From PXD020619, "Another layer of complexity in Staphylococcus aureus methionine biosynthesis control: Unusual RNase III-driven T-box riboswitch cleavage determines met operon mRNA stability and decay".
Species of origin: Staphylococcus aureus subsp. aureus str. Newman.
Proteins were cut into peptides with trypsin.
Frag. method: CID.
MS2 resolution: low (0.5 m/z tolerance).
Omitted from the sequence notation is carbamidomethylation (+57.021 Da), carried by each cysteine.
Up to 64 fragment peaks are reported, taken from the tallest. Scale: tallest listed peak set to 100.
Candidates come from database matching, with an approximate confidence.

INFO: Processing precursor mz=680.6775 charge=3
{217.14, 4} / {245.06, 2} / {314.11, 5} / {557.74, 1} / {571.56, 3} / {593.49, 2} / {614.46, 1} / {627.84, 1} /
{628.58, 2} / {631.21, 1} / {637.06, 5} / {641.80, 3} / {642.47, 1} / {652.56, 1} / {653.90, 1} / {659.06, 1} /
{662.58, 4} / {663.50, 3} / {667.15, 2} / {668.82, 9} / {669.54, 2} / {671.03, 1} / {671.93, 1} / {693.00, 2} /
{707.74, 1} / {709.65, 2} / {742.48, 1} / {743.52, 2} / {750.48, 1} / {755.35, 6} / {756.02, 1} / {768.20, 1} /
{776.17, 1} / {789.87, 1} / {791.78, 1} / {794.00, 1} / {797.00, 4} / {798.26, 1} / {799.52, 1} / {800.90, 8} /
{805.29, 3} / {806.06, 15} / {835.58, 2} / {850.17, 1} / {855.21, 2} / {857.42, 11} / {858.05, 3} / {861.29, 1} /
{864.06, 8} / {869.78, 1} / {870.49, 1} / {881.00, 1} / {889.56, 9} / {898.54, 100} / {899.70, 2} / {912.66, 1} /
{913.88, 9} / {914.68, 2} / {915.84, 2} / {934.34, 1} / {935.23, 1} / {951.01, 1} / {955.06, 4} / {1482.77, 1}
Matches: {"MIGQTNLFDDVLK(+8)QDER(+10)": "99%"}
Chemical formula: C74[13C]12H140N18[15N]6O30S; Monoisotopic mass: 2039.0113 Da; Bond coverage: 6 of 16; From protein: Uncharacterized protein (NWMN_1244, A0A0H3K8I0); Protein positions: 1-17; Organism: Staphylococcus aureus
Assignments: 217.14 is a2+; 245.06 is b2+; 314.11 is y2+; 637.06 is y16+++; 641.80 is y10++; 755.35 is y12++; 797.00 is y13-H2O++; 806.06 is y13++; 864.06 is b15++; 889.56 is y15-H2O++; 898.54 is y15++; 955.06 is y16++